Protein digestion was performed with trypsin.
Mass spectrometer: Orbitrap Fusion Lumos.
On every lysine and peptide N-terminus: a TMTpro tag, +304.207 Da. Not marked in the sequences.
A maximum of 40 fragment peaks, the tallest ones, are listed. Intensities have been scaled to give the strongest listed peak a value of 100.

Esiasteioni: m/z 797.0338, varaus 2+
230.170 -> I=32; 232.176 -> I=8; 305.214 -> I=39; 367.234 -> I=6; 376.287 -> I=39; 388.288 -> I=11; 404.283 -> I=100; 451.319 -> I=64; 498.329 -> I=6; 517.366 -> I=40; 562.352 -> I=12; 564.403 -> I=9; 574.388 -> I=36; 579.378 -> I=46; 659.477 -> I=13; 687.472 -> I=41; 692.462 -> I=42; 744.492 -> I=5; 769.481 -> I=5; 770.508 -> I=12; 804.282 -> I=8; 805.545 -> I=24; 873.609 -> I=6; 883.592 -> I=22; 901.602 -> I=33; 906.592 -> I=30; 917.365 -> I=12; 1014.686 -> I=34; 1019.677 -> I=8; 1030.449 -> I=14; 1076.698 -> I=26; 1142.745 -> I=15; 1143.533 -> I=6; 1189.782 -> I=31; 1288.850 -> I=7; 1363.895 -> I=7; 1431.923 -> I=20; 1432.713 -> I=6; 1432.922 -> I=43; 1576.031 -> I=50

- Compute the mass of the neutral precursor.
  1592.053 Da, where the mass equals 2 times (m/z − 1.00728).

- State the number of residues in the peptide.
  Residue count: 9.

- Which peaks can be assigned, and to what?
  intact tag (305.214), a1 (376.287), b1 (404.283), y1 (451.319), b2 (517.366), y2-NH3 (562.352), b3 (574.388), y2 (579.378), a4 (659.477), b4 (687.472), y3 (692.462), b5-H2O (770.508), y4 (805.545), a6 (873.609), b6-H2O (883.592), b6 (901.602), y5 (906.592), b7 (1014.686), y6 (1019.677), y7 (1076.698), b8 (1142.745), y8 (1189.782)

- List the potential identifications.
  VLGLTLLQK
Probability correct: 99%